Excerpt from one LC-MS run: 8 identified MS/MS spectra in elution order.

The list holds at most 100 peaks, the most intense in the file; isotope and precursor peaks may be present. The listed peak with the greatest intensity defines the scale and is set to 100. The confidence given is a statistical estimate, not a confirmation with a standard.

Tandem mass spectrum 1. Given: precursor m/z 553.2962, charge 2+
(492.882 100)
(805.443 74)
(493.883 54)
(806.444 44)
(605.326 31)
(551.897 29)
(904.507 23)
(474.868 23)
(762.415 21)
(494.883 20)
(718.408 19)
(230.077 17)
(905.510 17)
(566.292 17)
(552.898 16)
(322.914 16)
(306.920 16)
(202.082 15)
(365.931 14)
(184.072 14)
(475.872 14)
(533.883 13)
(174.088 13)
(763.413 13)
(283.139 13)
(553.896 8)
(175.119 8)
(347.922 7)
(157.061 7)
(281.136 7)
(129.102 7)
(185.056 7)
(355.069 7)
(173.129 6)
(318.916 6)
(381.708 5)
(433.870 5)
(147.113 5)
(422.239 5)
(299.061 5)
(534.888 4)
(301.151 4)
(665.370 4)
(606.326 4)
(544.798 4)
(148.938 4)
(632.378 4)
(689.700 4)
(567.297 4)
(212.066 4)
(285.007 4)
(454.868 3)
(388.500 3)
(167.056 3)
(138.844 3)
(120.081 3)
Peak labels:
  175.12 y1 +R
  605.33 y5
  718.41 y6 +I
  805.44 y7 +S
  904.51 y8 +V
  202.08 b2 +NS
  301.15 b3 +V
  184.07 b2-H2O
  185.06 b2-NH3
  283.14 b3-H2O
  174.09 a2
  606.33 y5 isotope
  806.44 y7 isotope
  905.51 y8 isotope
Top candidate: NSVSISETIR
Probability: 99%
Explained intensity: 36% | Bonds covered: 5 of 9 | Precursor neutral mass: 1104.578 Da

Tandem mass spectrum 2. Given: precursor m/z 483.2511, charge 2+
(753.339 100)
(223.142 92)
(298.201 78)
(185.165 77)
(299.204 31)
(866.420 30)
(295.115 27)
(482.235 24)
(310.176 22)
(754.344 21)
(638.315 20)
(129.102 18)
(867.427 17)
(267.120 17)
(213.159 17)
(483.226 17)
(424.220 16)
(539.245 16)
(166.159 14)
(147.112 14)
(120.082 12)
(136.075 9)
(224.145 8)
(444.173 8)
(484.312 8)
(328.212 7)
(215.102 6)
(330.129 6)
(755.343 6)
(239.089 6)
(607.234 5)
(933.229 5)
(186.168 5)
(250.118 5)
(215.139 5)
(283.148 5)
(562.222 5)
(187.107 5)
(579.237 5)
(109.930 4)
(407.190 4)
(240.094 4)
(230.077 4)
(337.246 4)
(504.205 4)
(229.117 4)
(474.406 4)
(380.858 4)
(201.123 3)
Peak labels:
  147.11 y1 +K
  310.18 y2 +Y
  424.22 y3 +N
  539.25 y4 +D
  638.32 y5 +V
  753.34 y6 +D
  866.42 y7 +L
  213.16 b2 +VL
  129.10 y1-H2O
  407.19 y3-NH3
  185.17 a2
  187.11 internal DV-CO
  201.12 internal LD-CO
  215.10 internal DV
  229.12 internal LD
  230.08 internal DN
  330.13 internal DVD
  444.17 internal DVDN
  136.08 Imm-Y
  186.17 a2 isotope
  754.34 y6 isotope
  755.34 y6 2nd isotope
  867.43 y7 isotope
Top candidate: VLDVDNYK
Probability: 99%
Explained intensity: 52% | Bonds covered: 7 of 7 | Precursor neutral mass: 964.488 Da

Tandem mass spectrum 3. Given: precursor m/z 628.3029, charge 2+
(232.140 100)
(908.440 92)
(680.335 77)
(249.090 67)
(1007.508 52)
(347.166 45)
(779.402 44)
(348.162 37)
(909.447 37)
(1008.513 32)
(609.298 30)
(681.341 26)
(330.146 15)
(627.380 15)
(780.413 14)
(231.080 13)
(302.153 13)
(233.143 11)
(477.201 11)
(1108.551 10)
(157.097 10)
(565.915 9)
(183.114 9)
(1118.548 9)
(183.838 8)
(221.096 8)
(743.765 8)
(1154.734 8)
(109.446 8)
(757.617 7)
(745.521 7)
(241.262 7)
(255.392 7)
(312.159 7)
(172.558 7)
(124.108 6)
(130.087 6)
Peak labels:
  232.14 y2 +GR
  347.17 y3 +D
  609.30 y5 +YV
  680.34 y6 +A
  779.40 y7 +V
  908.44 y8 +E
  1007.51 y9 +V
  1108.55 y10 +T
  249.09 b2 +M[Oxidation]T
  348.16 b3 +V
  477.20 b4 +E
  231.08 b2-H2O
  330.15 b3-H2O
  221.10 a2
  233.14 y2 isotope
  681.34 y6 isotope
  909.45 y8 isotope
  1008.51 y9 isotope
Top candidate: M[Oxidation]TVEVAYVDGR
Probability: 99%
Explained intensity: 81% | Bonds covered: 8 of 10 | Precursor neutral mass: 1254.591 Da

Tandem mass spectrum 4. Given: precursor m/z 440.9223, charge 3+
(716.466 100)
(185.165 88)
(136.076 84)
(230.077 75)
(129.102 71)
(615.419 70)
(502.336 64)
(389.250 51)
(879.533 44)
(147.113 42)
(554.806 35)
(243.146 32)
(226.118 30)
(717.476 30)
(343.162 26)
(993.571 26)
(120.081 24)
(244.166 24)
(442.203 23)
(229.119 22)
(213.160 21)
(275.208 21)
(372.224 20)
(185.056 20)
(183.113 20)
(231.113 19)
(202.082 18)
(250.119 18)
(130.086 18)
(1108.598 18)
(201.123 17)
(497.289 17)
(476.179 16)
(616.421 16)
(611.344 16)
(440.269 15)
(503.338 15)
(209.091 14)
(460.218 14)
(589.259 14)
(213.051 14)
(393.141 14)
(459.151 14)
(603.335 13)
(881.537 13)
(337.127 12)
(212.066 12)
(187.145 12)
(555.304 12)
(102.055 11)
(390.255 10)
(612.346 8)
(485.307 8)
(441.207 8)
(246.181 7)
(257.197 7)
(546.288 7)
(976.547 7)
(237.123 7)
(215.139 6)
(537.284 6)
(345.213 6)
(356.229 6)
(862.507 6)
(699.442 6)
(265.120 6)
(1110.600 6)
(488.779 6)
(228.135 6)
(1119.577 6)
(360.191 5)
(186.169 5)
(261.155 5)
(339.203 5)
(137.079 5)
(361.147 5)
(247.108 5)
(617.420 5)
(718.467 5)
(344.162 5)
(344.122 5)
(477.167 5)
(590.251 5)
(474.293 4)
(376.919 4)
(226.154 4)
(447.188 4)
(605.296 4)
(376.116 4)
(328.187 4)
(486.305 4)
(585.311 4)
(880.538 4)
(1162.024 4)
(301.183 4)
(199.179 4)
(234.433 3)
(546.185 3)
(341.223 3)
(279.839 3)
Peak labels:
  147.11 y1 +K
  275.21 y2 +K
  389.25 y3 +N
  502.34 y4 +L
  615.42 y5 +L
  716.47 y6 +T
  879.53 y7 +Y
  993.57 y8 +N
  497.29 y8 2+
  1108.60 y9 +D
  554.81 y9 2+
  611.34 y10 2+ +L
  213.16 b2 +VL
  328.19 b3 +D
  605.30 b5 +NY
  129.10 y1-H2O
  130.09 y1-NH3
  257.20 y2-H2O
  372.22 y3-NH3
  485.31 y4-NH3
  699.44 y6-NH3
  862.51 y7-NH3
  976.55 y8-NH3
  488.78 y8-NH3 2+
  546.29 y9-NH3 2+
  185.17 a2
  187.15 internal TL-CO
  201.12 internal LD-CO
  202.08 internal DN-CO
  215.14 internal TL
  228.14 internal LN
  229.12 internal LD
  230.08 internal DN
  237.12 internal YT-CO
  243.15 internal NK
  247.11 internal YT-H2O
  265.12 internal YT
  343.16 internal LDN
  356.23 internal LNK
  393.14 internal DNY
  136.08 Imm-Y
  137.08 Imm-Y isotope
  186.17 a2 isotope
  344.16 internal LDN isotope
  390.26 y3 isotope
  486.31 y4-NH3 isotope
  503.34 y4 isotope
  555.30 y9 2+ isotope
  616.42 y5 isotope
  617.42 y5 2nd isotope
  880.54 y7 isotope
Top candidate: VLDNYTLLNKK
Probability: 99%
Explained intensity: 70% | Bonds covered: 10 of 10 | Precursor neutral mass: 1319.745 Da

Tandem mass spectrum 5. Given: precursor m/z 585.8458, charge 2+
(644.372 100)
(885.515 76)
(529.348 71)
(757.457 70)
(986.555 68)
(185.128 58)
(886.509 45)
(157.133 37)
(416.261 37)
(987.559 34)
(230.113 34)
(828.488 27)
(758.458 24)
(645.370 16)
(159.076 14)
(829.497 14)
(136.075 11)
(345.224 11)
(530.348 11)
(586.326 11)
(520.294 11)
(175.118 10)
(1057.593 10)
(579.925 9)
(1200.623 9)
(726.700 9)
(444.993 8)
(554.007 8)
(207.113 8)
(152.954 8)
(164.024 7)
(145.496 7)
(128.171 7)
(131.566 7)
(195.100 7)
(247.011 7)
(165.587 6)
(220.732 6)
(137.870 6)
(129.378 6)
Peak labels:
  175.12 y1 +R
  345.22 y3 +LG
  416.26 y4 +A
  529.35 y5 +L
  644.37 y6 +D
  757.46 y7 +L
  828.49 y8 +A
  885.52 y9 +G
  986.56 y10 +T
  1057.59 y11 +A
  185.13 b2 +LA
  520.29 y11-H2O 2+
  157.13 a2
  159.08 internal TG
  230.11 internal ATG
  530.35 y5 isotope
  645.37 y6 isotope
  758.46 y7 isotope
  829.50 y8 isotope
  987.56 y10 isotope
Top candidate: LATGALDLALGR
Probability: 99%
Explained intensity: 79% | Bonds covered: 10 of 11 | Precursor neutral mass: 1169.677 Da

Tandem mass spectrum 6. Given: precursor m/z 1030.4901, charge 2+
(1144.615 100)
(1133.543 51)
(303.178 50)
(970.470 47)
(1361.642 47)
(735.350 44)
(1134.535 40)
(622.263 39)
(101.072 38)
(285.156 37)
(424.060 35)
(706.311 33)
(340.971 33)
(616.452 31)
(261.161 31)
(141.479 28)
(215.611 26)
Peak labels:
  303.18 y3 +GAR
  622.26 y6 +GM[Oxidation]D
  735.35 y7 +I
  1133.54 y11
  1361.64 y13 +DI
  285.16 b3 +GVQ
  970.47 y10-CH4SO
  101.07 Imm-Q
Top candidate: GVQADVEDIVNNAIGM[Oxidation]DGAR
Probability: 90%
Explained intensity: 50% | Bonds covered: 6 of 19 | Precursor neutral mass: 2058.966 Da

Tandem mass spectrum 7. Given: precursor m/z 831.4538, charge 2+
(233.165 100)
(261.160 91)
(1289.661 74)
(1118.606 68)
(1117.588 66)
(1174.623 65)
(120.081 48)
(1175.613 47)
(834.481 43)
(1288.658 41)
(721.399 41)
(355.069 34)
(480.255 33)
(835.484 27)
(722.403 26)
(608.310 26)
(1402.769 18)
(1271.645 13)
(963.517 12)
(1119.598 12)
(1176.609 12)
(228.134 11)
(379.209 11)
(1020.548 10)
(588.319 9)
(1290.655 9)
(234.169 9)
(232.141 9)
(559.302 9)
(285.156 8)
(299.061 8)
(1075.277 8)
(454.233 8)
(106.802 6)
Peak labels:
  232.14 y2 +GR
  379.21 y3 +F
  480.26 y4 +T
  608.31 y5 +Q
  721.40 y6 +L
  834.48 y7 +I
  963.52 y8 +E
  1020.55 y9 +G
  1117.59 y10 +P
  559.30 y10 2+
  1174.62 y11 +G
  1288.66 y12 +N
  261.16 b2 +IF
  1271.65 y12-NH3
  233.17 a2
  228.13 internal LN
  285.16 internal LNG
  120.08 Imm-F
  234.17 a2 isotope
  722.40 y6 isotope
  835.48 y7 isotope
Top candidate: IFLNGPGEILQTFGR
Probability: 99%
Explained intensity: 69% | Bonds covered: 12 of 14 | Precursor neutral mass: 1660.893 Da

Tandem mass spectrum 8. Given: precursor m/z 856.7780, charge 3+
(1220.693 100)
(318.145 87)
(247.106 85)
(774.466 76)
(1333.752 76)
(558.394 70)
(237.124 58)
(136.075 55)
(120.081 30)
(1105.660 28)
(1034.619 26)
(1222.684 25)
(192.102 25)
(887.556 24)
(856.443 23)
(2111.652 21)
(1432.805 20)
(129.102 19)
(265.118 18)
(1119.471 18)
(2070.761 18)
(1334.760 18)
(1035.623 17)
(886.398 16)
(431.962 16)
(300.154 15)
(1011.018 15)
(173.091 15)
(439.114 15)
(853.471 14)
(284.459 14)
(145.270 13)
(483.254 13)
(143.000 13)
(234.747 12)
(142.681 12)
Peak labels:
  558.39 y5
  774.47 y7 +TD
  887.56 y8 +L
  1034.62 y9 +F
  1105.66 y10 +A
  1220.69 y11 +D
  1333.75 y12 +I
  265.12 b2 +YT
  129.10 y1-H2O
  247.11 b2-H2O
  318.15 b3-H2O
  1119.47 b10-NH3
  237.12 a2
  173.09 internal TA
  300.15 internal ALD
  120.08 Imm-F
  136.08 Imm-Y
  1035.62 y9 isotope
  1334.76 y12 isotope
Top candidate: YTALDNNESQVIDAFLTDGLIKK
Probability: 90%
Explained intensity: 75% | Bonds covered: 8 of 22 | Precursor neutral mass: 2567.312 Da

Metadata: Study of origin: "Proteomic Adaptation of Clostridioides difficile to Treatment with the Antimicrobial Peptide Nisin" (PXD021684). This one is from Clostridioides difficile 630. Sonication lysis, membrane enrichment by ultracentrifugation with high-salt/carbonate washes, cytosolic supernatant; SDS-PAGE, lanes cut into slices, in-gel trypsin digestion; nanoLC C18 80 min gradient; cytosol on LTQ Orbitrap XL top5, membrane on Q Exactive top10. Experimental condition: strain: 630Δerm; genotype: wild type; material: cells; medium: brain heart infusion; treatment: none (control, before nisin); time: 0 min; extract: membrane fraction; method: Q Exactive, top10 DDA. The proteins underwent trypsin digestion. Fragmentation = HCD.